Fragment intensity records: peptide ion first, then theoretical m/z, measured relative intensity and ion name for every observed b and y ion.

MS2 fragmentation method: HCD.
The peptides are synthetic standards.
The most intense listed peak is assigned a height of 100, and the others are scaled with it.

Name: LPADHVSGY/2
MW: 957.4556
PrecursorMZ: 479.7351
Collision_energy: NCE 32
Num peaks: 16
182.081 46 y1
211.144 6 b2
239.103 27 y2
267.637 1 b5^2
326.135 13 y3
397.208 1 b4
423.193 100 y8^2
425.203 3 y4
534.267 11 b5
562.262 8 y5
633.336 5 b6
677.289 6 y6
720.367 2 b7
748.326 20 y7
777.389 2 b8
845.379 31 y8

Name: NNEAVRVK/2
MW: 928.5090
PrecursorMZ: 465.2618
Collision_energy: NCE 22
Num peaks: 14
147.113 27 y1
229.093 81 b2
246.181 8 y2
342.675 10 b6^2
351.219 6 y6^2
358.136 44 b3
402.282 29 y3
408.240 58 y7^2
429.173 16 b4
501.351 35 y4
572.388 100 y5
701.430 95 y6
783.411 26 b7
815.473 8 y7

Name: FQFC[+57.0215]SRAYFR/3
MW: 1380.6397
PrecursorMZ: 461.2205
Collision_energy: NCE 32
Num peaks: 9
175.119 10 y1
276.134 7 b2
322.187 2 y2
400.214 6 y6^2
480.229 13 y7^2
485.251 2 y3
553.764 100 y8^2
556.288 6 y4
617.793 40 y9^2

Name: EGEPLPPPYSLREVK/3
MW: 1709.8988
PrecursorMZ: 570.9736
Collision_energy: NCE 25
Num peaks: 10
187.071 3 b2
316.114 6 b3
496.282 2 y8^2
526.251 2 b5
544.809 9 y9^2
593.335 100 y10^2
649.877 4 y11^2
698.403 27 y12^2
1088.610 1 y9
1185.663 1 y10

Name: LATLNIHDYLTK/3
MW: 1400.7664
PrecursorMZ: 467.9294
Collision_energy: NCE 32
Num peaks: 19
147.113 71 y1
185.128 100 b2
248.160 88 y2
286.176 9 b3
361.245 17 y3
388.701 29 y6^2
445.243 17 y7^2
502.264 61 y8^2
513.303 6 b5
524.308 42 y4
558.806 53 y9^2
609.330 61 y10^2
639.335 42 y5
644.848 39 y11^2
776.394 100 y6
889.478 31 y7
1003.521 55 y8
1041.536 6 b9
1116.605 10 y9

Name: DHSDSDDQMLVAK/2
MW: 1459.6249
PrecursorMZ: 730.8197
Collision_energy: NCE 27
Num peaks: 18
147.113 26 y1
218.150 32 y2
253.093 100 b2
317.218 17 y3
340.125 16 b3
430.302 9 y4
455.152 8 b4
516.172 12 b9^2
561.343 8 y5
673.306 30 y12^2
804.428 8 y7
900.297 13 b8
1006.487 16 y9
1031.337 22 b9
1121.514 24 y10
1144.421 15 b10
1208.546 67 y11
1243.490 12 b11

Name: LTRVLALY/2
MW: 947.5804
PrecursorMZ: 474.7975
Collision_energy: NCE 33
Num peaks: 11
182.081 58 y1
292.200 1 b5^2
295.165 11 y2
327.719 1 b6^2
371.240 6 b3
470.309 5 b4
583.393 16 b5
654.430 100 b6
734.456 3 y6
767.514 57 b7
835.504 4 y7

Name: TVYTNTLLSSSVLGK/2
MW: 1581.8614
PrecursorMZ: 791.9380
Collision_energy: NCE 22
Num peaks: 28
147.113 4 y1
201.123 61 b2
204.134 35 y2
317.218 22 y3
364.187 26 b3
416.287 5 y4
465.234 14 b4
503.319 9 y5
559.824 2 y11^2
579.277 5 b5
590.351 22 y6
610.348 3 y12^2
677.383 63 y7
680.325 10 b6
691.880 100 y13^2
741.414 2 y14^2
790.467 74 y8
793.409 9 b7
903.551 38 y9
906.493 8 b8
993.525 3 b9
1004.599 29 y10
1080.557 1 b10
1118.642 34 y11
1219.689 45 y12
1266.658 1 b12
1379.742 4 b13
1382.753 62 y13

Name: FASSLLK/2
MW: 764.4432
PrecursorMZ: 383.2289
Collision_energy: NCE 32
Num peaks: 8
147.113 66 y1
219.113 37 b2
260.197 89 y2
306.145 2 b3
373.281 19 y3
460.313 17 y4
547.345 96 y5
618.382 100 y6

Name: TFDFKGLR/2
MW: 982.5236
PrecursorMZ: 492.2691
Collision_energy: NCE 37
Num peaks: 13
175.119 24 y1
237.163 3 y4^2
249.123 17 b2
288.203 3 y2
310.698 21 y5^2
345.224 51 y3
364.150 20 b3
368.211 13 y6^2
441.745 14 y7^2
473.319 43 y4
620.388 72 y5
735.415 100 y6
882.483 9 y7